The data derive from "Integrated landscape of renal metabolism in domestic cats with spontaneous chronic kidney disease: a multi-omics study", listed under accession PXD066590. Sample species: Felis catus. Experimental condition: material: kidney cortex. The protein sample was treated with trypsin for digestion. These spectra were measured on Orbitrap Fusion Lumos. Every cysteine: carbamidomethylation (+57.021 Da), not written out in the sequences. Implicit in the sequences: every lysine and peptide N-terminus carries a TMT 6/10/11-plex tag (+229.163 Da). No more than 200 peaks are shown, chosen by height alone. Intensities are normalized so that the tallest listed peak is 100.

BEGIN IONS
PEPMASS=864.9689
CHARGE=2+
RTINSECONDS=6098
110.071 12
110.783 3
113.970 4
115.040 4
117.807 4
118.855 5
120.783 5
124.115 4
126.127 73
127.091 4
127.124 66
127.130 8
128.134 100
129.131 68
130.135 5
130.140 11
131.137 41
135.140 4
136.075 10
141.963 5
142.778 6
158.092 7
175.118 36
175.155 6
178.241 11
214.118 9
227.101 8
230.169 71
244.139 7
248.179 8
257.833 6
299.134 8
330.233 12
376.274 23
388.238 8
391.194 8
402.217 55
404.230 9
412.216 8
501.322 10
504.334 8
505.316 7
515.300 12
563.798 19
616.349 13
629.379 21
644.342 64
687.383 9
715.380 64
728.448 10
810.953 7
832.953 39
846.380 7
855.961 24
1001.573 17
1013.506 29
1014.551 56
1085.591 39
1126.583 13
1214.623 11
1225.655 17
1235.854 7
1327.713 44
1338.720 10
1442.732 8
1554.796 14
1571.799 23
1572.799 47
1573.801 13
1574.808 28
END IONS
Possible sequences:
* GDLEAPSNLVISER - 0.99
Modifications: only the fixed ones | Formula: C71[13C]4H126N19[15N]O26 | Intensity explained: 69% | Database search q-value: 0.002 | From protein: Collagen type XII alpha 1 chain (COL12A1, A0ABI7XGY5) | Cleavage: one end was not made by the enzyme | Order not fixed by the main ion series: P6-N8, S12-E13
Explained peaks:
- 126.127: tag reporter
- 127.124: tag reporter
- 127.130: tag reporter
- 128.134: tag reporter
- 129.131: tag reporter
- 130.135: tag reporter
- 130.140: tag reporter
- 131.137: tag reporter
- 158.092: y1-NH3
- 175.118: y1
- 230.169: whole tag
- 299.134: int PSN
- 391.194: y3
- 402.217: b2
- 412.216: int PSNL
- 515.300: b3
- 616.349: a4
- 644.342: b4
- 687.383: a5
- 715.380: b5
- 855.961: parent-H2O++
- 1013.506: b8
- 1014.551: y9
- 1085.591: y10
- 1126.583: b9
- 1214.623: y11
- 1225.655: b10
- 1327.713: y12
- 1442.732: y13
- 1554.796: b13